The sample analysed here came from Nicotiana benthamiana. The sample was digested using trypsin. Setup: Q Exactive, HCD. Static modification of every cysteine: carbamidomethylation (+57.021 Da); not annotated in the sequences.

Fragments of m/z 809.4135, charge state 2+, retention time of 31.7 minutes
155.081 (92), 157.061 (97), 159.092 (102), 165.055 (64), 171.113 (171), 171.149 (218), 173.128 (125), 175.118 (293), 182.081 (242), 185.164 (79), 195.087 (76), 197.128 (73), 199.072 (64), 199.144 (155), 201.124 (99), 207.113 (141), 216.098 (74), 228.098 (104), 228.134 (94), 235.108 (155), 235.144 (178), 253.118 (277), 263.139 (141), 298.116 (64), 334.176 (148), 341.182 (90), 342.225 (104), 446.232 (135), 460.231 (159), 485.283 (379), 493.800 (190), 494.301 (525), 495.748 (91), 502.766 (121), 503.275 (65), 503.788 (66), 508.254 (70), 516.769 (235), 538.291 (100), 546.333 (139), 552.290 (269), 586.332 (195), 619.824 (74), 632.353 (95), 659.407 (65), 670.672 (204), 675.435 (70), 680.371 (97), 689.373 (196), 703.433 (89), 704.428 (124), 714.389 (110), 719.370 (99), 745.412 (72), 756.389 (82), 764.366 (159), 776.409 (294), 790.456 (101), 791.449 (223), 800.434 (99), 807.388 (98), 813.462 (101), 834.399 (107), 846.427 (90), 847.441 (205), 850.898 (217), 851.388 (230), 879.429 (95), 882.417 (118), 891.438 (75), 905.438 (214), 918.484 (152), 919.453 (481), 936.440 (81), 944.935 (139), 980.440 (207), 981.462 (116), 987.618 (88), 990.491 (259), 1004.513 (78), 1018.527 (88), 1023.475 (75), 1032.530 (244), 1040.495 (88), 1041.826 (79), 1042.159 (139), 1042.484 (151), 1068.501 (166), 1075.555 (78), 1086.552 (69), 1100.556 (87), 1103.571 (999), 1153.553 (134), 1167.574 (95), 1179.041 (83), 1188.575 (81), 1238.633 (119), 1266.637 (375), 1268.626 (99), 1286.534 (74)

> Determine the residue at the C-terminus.
Tyrosine (Y).

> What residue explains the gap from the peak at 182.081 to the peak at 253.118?
A difference of 71.037 is observed; it matches alanine (A), residue mass 71.037.

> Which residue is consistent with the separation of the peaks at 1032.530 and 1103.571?
The gap amounts to 71.041; the matching residue is alanine (A) at residue mass 71.037.

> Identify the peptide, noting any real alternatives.
* VVGEKDQYIAYVAY	99%

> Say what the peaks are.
{"1103.57": "b10", "919.45": "b8", "1266.64": "b11", "253.12": "y2", "552.29": "b10(2+)", "990.49": "y8", "1032.53": "b9", "182.08": "y1", "516.77": "b9(2+)", "171.15": "a2", "460.23": "b8(2+)", "235.11": "y2-H2O", "199.14": "b2", "334.18": "y3-H2O", "756.39": "b7", "508.25": "b9-NH3(2+)", "1086.55": "b10-NH3"}

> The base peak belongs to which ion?
Ion b10 is the peak at m/z 1103.571: the first 10 residues (VVGEKDQYIA), charge 1+.

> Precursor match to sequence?
We calculate m/z 809.4116, so the error is +2.4 ppm.

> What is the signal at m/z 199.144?
What appears at m/z 199.144 is b2, namely the first 2 residues (VV), charge 1+.